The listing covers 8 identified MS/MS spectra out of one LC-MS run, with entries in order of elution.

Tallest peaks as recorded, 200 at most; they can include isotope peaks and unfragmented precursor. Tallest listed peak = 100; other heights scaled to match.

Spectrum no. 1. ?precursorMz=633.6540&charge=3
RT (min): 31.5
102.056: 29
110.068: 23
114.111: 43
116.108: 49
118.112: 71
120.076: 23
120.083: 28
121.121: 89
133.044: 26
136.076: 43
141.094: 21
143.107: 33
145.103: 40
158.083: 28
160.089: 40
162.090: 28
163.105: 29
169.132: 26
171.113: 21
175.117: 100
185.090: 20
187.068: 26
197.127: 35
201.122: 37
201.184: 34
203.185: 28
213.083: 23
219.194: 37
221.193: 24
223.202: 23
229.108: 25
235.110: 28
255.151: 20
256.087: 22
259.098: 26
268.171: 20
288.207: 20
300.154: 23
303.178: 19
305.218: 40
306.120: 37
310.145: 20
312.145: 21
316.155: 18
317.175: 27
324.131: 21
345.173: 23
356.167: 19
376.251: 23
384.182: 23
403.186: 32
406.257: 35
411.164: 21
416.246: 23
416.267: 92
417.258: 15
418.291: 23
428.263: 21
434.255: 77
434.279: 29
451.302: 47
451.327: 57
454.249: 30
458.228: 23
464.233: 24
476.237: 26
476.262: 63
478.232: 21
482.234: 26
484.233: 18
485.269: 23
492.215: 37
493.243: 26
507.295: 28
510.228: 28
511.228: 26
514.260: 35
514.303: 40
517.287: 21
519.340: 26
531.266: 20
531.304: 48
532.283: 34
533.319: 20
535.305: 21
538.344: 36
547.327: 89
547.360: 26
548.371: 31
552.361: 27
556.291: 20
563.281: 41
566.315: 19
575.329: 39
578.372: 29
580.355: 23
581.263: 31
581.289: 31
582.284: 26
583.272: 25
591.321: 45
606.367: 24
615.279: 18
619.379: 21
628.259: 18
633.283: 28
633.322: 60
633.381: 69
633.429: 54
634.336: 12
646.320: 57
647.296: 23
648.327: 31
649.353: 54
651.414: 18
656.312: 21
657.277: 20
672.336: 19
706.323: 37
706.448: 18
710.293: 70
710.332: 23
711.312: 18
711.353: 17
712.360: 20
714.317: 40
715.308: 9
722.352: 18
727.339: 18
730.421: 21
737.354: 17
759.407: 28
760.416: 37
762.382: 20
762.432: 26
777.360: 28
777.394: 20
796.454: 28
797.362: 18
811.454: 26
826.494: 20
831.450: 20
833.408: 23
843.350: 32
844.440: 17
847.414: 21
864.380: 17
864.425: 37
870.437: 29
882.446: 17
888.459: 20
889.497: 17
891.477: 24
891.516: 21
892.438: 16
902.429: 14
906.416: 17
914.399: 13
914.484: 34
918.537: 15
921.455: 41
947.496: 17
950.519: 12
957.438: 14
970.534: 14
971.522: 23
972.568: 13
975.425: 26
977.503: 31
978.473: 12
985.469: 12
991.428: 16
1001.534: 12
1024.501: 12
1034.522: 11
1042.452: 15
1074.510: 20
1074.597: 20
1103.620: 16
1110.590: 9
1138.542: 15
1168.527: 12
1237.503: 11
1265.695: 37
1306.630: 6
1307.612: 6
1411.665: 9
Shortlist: {"(+304.21)-ETNLC(+57.02)LSADISESR": 0.90}
PTMs: an iTRAQ 8-plex tag on the N-terminus and carbamidomethylation on C5
Mass error: +2.3 ppm
Intensity explained: 15%
Observed mass: 1897.940 Da
Stretches of unproven order: L6-S7, S11-S13
Matched peaks: 175.117 -> y1, 121.121 -> reporter, 434.255 -> b1, 118.112 -> reporter, 649.353 -> b3, 116.108 -> reporter, 591.321 -> y5, 114.111 -> reporter, 706.323 -> y6, 406.257 -> a1, 977.503 -> y9, 102.056 -> E immonium, 777.360 -> y7, 762.432 -> b4, 133.044 -> C(cam) immonium, 517.287 -> b2-H2O, 478.232 -> y4, 535.305 -> b2

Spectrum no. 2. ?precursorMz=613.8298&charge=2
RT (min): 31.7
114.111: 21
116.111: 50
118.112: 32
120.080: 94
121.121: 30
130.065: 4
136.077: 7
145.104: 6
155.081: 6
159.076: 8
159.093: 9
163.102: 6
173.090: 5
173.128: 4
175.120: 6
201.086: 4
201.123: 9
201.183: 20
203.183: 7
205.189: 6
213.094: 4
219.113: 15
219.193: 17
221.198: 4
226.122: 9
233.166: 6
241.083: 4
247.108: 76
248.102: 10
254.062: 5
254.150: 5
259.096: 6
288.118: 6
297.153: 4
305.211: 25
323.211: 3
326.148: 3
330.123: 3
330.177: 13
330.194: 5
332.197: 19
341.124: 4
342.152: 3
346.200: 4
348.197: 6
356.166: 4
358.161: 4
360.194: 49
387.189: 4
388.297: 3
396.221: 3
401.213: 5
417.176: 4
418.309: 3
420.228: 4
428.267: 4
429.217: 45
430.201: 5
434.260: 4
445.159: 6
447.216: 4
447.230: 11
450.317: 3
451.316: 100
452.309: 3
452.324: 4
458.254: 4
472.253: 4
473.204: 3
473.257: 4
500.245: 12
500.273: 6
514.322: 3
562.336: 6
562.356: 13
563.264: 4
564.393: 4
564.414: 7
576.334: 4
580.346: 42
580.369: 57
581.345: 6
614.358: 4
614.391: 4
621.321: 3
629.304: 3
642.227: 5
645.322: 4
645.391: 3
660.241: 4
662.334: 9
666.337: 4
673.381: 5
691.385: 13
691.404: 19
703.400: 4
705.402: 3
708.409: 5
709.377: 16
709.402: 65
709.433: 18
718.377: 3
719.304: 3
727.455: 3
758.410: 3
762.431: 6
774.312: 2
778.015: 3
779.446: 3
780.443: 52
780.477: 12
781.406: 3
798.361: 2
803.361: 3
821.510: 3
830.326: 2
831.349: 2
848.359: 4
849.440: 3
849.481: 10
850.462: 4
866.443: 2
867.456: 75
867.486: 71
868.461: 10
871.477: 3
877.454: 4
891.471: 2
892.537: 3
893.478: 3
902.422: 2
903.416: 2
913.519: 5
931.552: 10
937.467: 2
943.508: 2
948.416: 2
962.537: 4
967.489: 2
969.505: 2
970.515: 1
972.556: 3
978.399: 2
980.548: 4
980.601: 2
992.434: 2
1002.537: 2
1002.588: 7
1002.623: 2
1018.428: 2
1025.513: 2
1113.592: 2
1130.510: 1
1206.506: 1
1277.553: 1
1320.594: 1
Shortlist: {"(+42.01)-GFLSAEEK(+304.21)": 0.99}
PTMs: acetylation on the N-terminus and an iTRAQ 8-plex tag on K8
Mass error: -3.8 ppm
Intensity explained: 52%
Observed mass: 1225.645 Da
Stretches of unproven order: G1-F2
Matched peaks: 451.316 -> y1, 247.108 -> b2, 867.486 -> y5, 709.402 -> y3, 580.369 -> y2, 780.443 -> y4, 116.111 -> reporter, 360.194 -> b3, 429.217 -> b4-H2O, 118.112 -> reporter, 121.121 -> reporter, 305.211 -> cleaved tag, 114.111 -> reporter, 332.197 -> a3, 219.113 -> a2, 691.385 -> y3-H2O, 562.356 -> y2-H2O, 500.245 -> b5-H2O, 447.230 -> b4, 849.481 -> y5-H2O, 201.123 -> int. LS, 159.076 -> int. SA, 288.118 -> int. SAE, 762.431 -> y4-H2O, 962.537 -> y6-H2O, 173.128 -> int. LS-CO, 201.086 -> int. AE, 452.324 -> y1 iso1, 980.548 -> y6, 850.462 -> y5-NH3, 629.304 -> b6-H2O

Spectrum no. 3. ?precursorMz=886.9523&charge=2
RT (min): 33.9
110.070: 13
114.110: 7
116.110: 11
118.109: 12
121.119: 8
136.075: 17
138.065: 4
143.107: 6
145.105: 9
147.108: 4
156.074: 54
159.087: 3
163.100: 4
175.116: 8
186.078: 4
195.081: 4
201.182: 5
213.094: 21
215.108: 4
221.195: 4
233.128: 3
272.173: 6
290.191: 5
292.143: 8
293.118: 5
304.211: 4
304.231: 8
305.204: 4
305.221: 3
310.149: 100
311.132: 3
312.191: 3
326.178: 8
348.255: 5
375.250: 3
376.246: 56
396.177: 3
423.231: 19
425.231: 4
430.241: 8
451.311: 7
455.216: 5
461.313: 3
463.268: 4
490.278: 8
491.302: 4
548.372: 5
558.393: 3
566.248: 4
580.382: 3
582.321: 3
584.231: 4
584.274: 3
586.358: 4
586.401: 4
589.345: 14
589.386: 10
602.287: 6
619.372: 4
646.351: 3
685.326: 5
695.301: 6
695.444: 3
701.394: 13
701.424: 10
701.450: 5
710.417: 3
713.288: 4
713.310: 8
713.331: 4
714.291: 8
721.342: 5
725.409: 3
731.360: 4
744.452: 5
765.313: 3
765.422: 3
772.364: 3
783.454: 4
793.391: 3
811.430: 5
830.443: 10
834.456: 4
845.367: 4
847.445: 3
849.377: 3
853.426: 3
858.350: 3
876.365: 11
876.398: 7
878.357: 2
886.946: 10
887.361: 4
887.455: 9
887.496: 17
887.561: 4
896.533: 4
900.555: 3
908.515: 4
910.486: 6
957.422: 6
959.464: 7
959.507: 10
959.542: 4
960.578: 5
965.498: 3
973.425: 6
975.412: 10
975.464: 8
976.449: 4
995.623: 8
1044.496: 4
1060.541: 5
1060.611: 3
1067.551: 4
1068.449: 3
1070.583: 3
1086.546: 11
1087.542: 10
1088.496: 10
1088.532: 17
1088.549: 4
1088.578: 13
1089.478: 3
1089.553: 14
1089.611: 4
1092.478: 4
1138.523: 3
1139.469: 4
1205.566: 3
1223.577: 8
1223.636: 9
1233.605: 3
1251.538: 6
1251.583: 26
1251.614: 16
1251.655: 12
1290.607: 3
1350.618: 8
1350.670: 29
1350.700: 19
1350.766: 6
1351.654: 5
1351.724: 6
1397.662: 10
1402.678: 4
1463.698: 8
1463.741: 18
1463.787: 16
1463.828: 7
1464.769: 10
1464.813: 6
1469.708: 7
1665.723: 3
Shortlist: {"(+304.21)-APLDEEEYVIPGH": 0.99}
PTMs: an iTRAQ 8-plex tag on the N-terminus
Mass error: -2.0 ppm
Intensity explained: 39%
Observed mass: 1771.890 Da
Stretches of unproven order: P2-D4
Matched peaks: 310.149 -> y3, 376.246 -> b1, 156.074 -> y1, 1350.670 -> b9, 213.094 -> y2, 423.231 -> y4, 1463.741 -> b10, 1088.532 -> b7, 136.075 -> Y immonium, 1251.614 -> b8, 110.070 -> H immonium, 118.109 -> reporter, 116.110 -> reporter, 701.424 -> b4, 886.946 -> precursor(2+), 1397.662 -> y12, 959.507 -> b6, 830.443 -> b5, 887.455 -> precursor(2+) iso1, 121.119 -> reporter, 114.110 -> reporter, 1060.541 -> a7, 348.255 -> a1, 138.065 -> y1-H2O, 558.393 -> a3, 1233.605 -> b8-H2O

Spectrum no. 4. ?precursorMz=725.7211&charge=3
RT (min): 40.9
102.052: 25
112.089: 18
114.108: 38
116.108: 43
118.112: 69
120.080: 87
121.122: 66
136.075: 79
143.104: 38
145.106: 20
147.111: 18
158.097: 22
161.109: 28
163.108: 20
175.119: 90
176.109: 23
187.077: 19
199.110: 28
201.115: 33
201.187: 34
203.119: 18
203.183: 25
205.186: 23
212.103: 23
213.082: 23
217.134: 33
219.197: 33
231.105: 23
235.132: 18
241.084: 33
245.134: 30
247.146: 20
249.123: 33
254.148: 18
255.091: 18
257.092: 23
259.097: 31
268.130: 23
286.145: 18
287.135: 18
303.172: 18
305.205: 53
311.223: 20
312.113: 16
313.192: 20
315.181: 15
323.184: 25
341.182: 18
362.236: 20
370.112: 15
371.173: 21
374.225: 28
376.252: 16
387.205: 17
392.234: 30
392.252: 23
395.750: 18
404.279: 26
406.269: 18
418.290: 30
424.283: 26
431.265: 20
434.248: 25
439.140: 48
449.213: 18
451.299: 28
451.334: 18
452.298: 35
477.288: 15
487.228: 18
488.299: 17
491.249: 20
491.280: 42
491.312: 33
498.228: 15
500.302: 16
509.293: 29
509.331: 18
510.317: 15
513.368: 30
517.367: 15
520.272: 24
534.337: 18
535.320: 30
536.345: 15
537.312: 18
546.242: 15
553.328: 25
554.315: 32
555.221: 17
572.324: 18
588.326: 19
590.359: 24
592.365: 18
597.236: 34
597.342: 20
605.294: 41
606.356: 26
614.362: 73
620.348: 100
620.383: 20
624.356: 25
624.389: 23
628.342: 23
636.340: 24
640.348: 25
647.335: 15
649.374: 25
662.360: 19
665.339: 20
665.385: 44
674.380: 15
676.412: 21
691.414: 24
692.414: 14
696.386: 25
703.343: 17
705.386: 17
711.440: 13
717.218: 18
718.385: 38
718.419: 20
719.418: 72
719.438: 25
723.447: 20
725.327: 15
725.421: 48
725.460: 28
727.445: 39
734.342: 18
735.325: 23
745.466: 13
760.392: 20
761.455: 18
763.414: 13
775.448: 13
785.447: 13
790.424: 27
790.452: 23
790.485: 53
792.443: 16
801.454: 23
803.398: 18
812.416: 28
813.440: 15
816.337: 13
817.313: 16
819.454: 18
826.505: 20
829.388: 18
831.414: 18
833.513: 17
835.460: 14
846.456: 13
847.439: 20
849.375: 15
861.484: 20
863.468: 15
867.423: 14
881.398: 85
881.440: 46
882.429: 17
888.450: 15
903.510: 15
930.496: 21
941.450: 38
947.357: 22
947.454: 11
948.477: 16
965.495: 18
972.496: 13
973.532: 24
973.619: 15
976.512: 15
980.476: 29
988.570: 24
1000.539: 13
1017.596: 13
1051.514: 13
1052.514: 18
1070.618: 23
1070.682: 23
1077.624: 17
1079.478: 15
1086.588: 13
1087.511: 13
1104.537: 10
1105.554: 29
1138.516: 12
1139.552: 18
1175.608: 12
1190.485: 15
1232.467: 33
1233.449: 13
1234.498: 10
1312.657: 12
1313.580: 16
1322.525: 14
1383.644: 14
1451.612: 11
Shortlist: {"(+304.21)-GEVQEEEPFVLPLTQR": 0.90}
PTMs: an iTRAQ 8-plex tag on the N-terminus
Mass error: -5.1 ppm
Intensity explained: 13%
Observed mass: 2174.141 Da
Stretches of unproven order: V3-E5, P8-F9, P12-T14
Matched peaks: 175.119 -> y1, 614.362 -> y5, 118.112 -> reporter, 121.122 -> reporter, 116.108 -> reporter, 491.280 -> b2, 727.445 -> y6, 114.108 -> reporter, 1070.618 -> y9, 597.342 -> y5-NH3, 362.236 -> b1, 826.505 -> y7, 847.439 -> b5, 303.172 -> y2, 572.324 -> b3-H2O, 819.454 -> a5, 387.205 -> y3-NH3, 1087.511 -> b7-H2O

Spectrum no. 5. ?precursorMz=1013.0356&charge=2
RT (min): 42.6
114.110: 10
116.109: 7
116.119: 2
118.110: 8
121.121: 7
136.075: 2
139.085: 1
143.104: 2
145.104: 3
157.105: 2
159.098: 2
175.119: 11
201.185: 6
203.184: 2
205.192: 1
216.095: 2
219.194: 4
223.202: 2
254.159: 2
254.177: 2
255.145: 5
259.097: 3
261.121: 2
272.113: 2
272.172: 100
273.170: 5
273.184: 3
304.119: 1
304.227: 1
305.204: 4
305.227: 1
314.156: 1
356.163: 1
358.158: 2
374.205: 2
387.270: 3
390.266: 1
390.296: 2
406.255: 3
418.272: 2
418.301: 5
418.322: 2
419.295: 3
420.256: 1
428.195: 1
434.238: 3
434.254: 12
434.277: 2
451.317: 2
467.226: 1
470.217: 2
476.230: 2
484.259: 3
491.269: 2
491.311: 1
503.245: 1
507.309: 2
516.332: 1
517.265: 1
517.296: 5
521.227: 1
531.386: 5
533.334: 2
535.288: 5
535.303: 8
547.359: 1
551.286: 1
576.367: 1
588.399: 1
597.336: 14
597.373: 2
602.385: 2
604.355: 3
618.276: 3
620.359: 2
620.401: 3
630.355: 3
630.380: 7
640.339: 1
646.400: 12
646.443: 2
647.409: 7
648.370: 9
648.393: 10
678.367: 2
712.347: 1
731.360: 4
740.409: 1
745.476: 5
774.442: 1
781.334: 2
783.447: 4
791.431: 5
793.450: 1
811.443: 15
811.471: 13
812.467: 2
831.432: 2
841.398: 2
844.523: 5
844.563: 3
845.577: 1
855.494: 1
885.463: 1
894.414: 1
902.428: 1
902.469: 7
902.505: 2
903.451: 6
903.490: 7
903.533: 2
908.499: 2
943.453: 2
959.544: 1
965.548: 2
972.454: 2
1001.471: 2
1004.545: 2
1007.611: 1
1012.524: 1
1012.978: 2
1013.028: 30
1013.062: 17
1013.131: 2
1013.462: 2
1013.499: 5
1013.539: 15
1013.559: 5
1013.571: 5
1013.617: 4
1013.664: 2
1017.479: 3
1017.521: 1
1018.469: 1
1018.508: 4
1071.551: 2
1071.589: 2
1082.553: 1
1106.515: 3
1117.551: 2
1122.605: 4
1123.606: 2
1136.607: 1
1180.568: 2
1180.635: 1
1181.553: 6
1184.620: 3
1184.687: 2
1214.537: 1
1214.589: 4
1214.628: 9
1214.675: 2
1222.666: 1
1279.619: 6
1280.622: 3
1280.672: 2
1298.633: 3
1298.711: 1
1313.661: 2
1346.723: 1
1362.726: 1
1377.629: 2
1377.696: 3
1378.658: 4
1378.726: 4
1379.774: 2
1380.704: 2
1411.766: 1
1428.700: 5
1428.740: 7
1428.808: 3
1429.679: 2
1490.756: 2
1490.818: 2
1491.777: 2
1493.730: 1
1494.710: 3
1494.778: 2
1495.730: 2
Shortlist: {"(+304.21)-ETIYPYLEDIPDPR": 0.99}
PTMs: an iTRAQ 8-plex tag on the N-terminus
Mass error: +7.8 ppm
Intensity explained: 42%
Observed mass: 2024.057 Da
Stretches of unproven order: E8-D9, P11-D12
Matched peaks: 272.172 -> y2, 1013.028 -> precursor(2+), 811.443 -> b4, 597.336 -> y5, 434.254 -> b1, 175.119 -> y1, 114.110 -> reporter, 648.393 -> b3, 535.303 -> b2, 118.110 -> reporter, 116.109 -> reporter, 1428.740 -> b9, 121.121 -> reporter, 630.380 -> b3-H2O, 255.145 -> y2-NH3, 517.296 -> b2-H2O, 731.360 -> int. PYLEDI, 1214.589 -> y10, 618.276 -> int. PYLED, 484.259 -> y4, 406.255 -> a1, 1377.696 -> y11, 620.401 -> a3, 507.309 -> a2, 116.119 -> reporter, 1071.551 -> b6, 1490.756 -> y12, 374.205 -> int. IYP, 136.075 -> Y immonium, 841.398 -> y7, 1117.551 -> y9, 908.499 -> b5, 521.227 -> int. YLED, 467.226 -> y4-NH3, 793.450 -> b4-H2O

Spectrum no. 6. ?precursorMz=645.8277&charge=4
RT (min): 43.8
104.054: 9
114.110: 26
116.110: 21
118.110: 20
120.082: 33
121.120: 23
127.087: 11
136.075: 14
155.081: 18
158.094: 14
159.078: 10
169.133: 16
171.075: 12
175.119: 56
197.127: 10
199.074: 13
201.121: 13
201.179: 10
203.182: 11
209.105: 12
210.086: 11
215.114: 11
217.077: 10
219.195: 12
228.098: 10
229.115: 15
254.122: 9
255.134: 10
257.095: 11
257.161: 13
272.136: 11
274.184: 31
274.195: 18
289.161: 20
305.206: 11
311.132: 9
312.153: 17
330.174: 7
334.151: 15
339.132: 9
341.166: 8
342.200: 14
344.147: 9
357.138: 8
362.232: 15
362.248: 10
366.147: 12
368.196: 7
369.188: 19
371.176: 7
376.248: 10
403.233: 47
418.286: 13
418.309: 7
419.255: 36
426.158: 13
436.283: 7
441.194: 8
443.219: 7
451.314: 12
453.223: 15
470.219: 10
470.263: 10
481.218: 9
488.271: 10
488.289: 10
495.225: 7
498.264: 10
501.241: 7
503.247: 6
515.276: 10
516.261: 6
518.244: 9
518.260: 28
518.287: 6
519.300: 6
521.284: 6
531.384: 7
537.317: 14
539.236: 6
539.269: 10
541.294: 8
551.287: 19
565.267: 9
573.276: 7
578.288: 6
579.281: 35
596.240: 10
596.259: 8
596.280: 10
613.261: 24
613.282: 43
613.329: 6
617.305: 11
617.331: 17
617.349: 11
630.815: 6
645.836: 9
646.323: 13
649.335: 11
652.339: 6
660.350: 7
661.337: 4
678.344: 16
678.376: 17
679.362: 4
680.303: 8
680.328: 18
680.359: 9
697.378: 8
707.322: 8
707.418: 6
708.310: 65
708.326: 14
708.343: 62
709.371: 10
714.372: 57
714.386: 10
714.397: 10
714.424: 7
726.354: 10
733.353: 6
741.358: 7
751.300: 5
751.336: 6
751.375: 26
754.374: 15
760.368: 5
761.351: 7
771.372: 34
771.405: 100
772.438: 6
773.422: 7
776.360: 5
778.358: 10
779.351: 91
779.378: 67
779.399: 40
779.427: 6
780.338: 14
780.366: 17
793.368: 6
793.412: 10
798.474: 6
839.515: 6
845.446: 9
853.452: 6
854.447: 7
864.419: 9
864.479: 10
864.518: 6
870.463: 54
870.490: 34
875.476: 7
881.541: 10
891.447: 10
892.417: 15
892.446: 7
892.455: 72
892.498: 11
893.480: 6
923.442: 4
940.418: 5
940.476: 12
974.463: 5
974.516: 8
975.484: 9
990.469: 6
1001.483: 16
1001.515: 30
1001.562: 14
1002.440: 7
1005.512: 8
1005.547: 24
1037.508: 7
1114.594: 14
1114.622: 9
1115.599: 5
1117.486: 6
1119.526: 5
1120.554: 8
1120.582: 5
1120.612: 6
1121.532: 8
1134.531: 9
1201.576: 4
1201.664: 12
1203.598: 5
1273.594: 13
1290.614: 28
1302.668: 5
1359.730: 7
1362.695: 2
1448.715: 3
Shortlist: {"(+304.21)-GGC(+57.02)EAILDTGTSLMVGPVDEVR": 0.99}
PTMs: an iTRAQ 8-plex tag on the N-terminus and carbamidomethylation on C3
Mass error: -2.4 ppm
Intensity explained: 34%
Observed mass: 2579.282 Da
Stretches of unproven order: T11-S12
Matched peaks: 771.405 -> y7, 892.455 -> b6, 779.378 -> b5, 714.372 -> y6, 175.119 -> y1, 870.463 -> y8, 403.233 -> y3, 419.255 -> b2, 579.281 -> b3, 274.184 -> y2, 1001.515 -> y9, 518.260 -> y4, 751.375 -> a5, 114.110 -> reporter, 1005.547 -> b7, 121.120 -> reporter, 116.110 -> reporter, 118.110 -> reporter, 551.287 -> a3, 617.331 -> y5, 362.232 -> b1, 754.374 -> y7-NH3, 708.326 -> b4, 1114.594 -> y10, 158.094 -> y1-NH3, 257.161 -> y2-NH3, 680.359 -> y13(2+), 344.147 -> int. VDE, 104.054 -> M immonium, 1120.554 -> b8, 501.241 -> y4-NH3, 761.351 -> b5-H2O, 853.452 -> y8-NH3, 1203.598 -> b9-H2O, 1302.668 -> y12, 1115.599 -> y10 iso1, 1448.715 -> b12-H2O

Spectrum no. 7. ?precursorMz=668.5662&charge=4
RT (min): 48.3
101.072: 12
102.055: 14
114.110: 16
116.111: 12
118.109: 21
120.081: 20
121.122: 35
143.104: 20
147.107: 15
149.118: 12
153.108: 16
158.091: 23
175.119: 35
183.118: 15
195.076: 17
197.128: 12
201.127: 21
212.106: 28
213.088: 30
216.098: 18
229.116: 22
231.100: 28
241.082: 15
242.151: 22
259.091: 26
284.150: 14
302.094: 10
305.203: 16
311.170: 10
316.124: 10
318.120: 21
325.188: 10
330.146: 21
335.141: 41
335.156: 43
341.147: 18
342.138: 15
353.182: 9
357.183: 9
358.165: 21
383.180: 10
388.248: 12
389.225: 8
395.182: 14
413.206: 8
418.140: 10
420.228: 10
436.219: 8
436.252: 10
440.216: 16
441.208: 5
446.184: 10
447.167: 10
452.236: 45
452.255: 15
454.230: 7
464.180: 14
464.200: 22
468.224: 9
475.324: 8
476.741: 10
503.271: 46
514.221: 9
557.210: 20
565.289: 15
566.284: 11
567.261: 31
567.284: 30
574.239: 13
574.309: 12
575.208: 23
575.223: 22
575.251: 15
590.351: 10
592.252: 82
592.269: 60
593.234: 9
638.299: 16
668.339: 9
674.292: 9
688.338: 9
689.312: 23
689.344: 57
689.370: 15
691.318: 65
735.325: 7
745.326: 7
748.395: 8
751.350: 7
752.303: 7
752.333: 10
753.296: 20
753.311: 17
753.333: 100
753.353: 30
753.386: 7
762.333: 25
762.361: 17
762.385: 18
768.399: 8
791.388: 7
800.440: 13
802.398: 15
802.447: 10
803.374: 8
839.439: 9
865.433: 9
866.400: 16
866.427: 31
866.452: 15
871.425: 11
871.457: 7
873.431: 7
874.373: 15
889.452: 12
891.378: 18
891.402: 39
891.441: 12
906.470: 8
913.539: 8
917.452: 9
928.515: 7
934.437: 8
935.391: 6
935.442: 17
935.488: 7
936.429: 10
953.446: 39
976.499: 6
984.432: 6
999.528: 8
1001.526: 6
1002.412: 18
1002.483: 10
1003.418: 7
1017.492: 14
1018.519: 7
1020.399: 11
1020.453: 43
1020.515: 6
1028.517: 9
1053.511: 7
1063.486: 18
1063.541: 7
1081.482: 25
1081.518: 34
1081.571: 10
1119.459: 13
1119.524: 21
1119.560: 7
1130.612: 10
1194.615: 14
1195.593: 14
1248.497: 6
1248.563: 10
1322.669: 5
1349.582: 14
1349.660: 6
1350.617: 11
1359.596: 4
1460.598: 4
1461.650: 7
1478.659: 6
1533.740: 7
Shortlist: {"(+304.21)-M(+15.99)DADLSQLQTEVEEAVQEC(+57.02)R": 0.99}
PTMs: an iTRAQ 8-plex tag on the N-terminus, oxidation on M1 and carbamidomethylation on C19
Mass error: -2.3 ppm
Intensity explained: 40%
Observed mass: 2670.236 Da
Stretches of unproven order: none
Matched peaks: 753.333 -> b4, 592.252 -> y4, 691.318 -> y5, 689.344 -> b4-CH4SO, 335.156 -> y2, 1020.453 -> y8, 891.402 -> y7, 953.446 -> b6, 175.119 -> y1, 121.122 -> reporter, 1081.518 -> b7, 866.427 -> b5, 567.284 -> b2, 158.091 -> y1-NH3, 464.200 -> y3, 575.223 -> y4-NH3, 318.120 -> y2-NH3, 1119.524 -> y9, 118.109 -> reporter, 358.165 -> int. EVE, 1063.486 -> b7-H2O, 1002.412 -> y8-H2O, 935.442 -> b6-H2O, 762.361 -> y6, 114.110 -> reporter, 874.373 -> y7-NH3, 452.255 -> b1, 1017.492 -> y17(2+), 1194.615 -> b8, 102.055 -> E immonium, 1349.582 -> y11, 574.239 -> y4-H2O, 101.072 -> Q immonium, 116.111 -> reporter, 1130.612 -> b8-CH4SO, 1248.563 -> y10, 447.167 -> y3-NH3, 418.140 -> int. QEC(+57.02), 446.184 -> y3-H2O, 674.292 -> y5-NH3, 735.325 -> b4-H2O, 745.326 -> y6-NH3, 1003.418 -> y8-H2O iso1, 1322.669 -> b9

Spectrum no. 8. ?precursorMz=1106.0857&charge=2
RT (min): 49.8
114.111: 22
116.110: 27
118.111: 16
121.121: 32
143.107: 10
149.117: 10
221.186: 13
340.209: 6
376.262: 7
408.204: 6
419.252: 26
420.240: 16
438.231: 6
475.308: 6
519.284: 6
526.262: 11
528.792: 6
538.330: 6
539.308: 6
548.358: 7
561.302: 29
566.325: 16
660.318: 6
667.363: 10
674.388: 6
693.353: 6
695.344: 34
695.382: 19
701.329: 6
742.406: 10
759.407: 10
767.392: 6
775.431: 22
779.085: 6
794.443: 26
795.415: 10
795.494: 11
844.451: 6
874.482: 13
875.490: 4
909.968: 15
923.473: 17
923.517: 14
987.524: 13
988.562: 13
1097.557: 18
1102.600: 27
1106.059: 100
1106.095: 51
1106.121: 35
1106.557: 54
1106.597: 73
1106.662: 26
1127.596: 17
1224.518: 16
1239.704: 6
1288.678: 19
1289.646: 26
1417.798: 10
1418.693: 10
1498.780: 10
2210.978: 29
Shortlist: {"(+304.21)-NFEVEADDLVTISELGR": 0.99}
PTMs: an iTRAQ 8-plex tag on the N-terminus
Mass error: +8.8 ppm
Intensity explained: 32%
Observed mass: 2210.157 Da
Stretches of unproven order: E3-V4, A6-D7, D8-L9, S13-R17
Matched peaks: 121.121 -> reporter, 561.302 -> y5, 116.110 -> reporter, 1102.600 -> y10, 419.252 -> b1, 794.443 -> b4, 114.111 -> reporter, 775.431 -> y7, 1288.678 -> y12, 1097.557 -> precursor-NH3(2+), 923.473 -> b5, 118.111 -> reporter, 566.325 -> b2, 874.482 -> y8, 667.363 -> a3, 1498.780 -> y14-H2O, 1418.693 -> b10-H2O, 538.330 -> a2, 674.388 -> y6, 875.490 -> y8 iso1

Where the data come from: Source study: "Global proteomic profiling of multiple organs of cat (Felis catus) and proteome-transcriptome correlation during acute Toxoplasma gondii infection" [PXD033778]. The sample comes from Felis catus. The sample: time: 7 days post-infection. The protein sample was treated with trypsin for digestion. Mass spectrometer used: TripleTOF 5600.